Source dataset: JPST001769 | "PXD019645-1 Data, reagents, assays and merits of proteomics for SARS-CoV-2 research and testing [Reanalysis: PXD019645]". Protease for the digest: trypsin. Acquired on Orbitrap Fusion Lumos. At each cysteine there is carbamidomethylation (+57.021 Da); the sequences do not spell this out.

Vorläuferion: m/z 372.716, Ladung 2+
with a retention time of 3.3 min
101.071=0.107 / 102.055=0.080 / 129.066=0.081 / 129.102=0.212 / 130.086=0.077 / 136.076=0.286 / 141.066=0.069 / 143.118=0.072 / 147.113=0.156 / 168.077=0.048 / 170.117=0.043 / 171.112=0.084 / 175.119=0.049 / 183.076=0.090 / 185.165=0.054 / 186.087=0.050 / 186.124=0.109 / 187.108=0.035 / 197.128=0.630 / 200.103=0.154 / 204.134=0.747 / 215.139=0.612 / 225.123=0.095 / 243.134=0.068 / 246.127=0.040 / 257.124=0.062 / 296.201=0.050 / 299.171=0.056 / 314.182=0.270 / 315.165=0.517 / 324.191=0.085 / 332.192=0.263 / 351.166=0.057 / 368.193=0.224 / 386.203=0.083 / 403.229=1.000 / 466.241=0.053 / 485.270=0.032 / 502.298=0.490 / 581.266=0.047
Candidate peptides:
- ELVAQGK, tentative, 50%
- EIVAQGK, tentative, 50%
Annotation (top candidate): 101.071 [immonium Q] | 102.055 [a1] | 129.102 [y1-H2O] | 130.086 [y1-NH3] | 143.118 [int. VA-CO] | 147.113 [y1] | 171.112 [int. VA] | 186.087 [int. QG] | 186.124 [y2-H2O] | 187.108 [y2-NH3] | 200.103 [int. AQ] | 204.134 [y2] | 215.139 [a2] | 225.123 [b2-H2O] | 243.134 [b2] | 257.124 [int. AQG] | 299.171 [int. VAQ] | 314.182 [y3-H2O] | 315.165 [y3-NH3] | 324.191 [b3-H2O] | 332.192 [y3] | 386.203 [y4-NH3] | 403.229 [y4] | 485.270 [y5-NH3] | 502.298 [y5]